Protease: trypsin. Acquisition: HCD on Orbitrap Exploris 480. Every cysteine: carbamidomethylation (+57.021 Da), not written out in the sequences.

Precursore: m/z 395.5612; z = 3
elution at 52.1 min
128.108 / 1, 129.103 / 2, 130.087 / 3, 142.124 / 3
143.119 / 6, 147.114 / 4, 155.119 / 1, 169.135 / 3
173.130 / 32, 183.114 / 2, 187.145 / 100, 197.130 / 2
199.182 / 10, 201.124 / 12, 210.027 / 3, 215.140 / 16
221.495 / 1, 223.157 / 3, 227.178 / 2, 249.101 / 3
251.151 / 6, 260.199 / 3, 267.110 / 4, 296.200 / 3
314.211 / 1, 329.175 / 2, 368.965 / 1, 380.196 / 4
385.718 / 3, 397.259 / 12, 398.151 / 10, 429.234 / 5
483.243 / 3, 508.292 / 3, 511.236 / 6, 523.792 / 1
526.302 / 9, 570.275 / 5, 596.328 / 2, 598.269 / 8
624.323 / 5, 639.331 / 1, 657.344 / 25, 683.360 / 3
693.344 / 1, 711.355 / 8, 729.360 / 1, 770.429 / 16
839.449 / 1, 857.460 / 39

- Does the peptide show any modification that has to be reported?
  Nope.

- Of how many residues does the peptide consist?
  10 amino acid residues.

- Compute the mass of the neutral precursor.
  The m/z less the proton mass (1.00728), all multiplied by 3, is 1183.662 Da.

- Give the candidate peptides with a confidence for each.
  TLISLMEHLK
Match probability: 0.99

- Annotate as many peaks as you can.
  a2 187.145
y7 857.460
int IS-CO 173.130
y5 657.344
y6 770.429
b2 215.140
int IS 201.124
y3 397.259
int LI-CO 199.182
int MEH 398.151
y4 526.302
int HL 251.151
int LMEH 511.236
y7++ 429.234
int EH 267.110
int EHL 380.196
y1 147.114
int LIS-H2O 296.200
int EH-H2O 249.101
y2 260.199
y4-H2O 508.292
y1-NH3 130.087
y6++ 385.718
int HL-CO 223.157
y5++ 329.175
int IS-H2O 183.114
y1-H2O 129.103
b2-H2O 197.130
int LI 227.178
y7-H2O 839.449
int LIS 314.211
y5-H2O 639.331

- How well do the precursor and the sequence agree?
  Expected m/z 395.5618; deviation -1.4 ppm.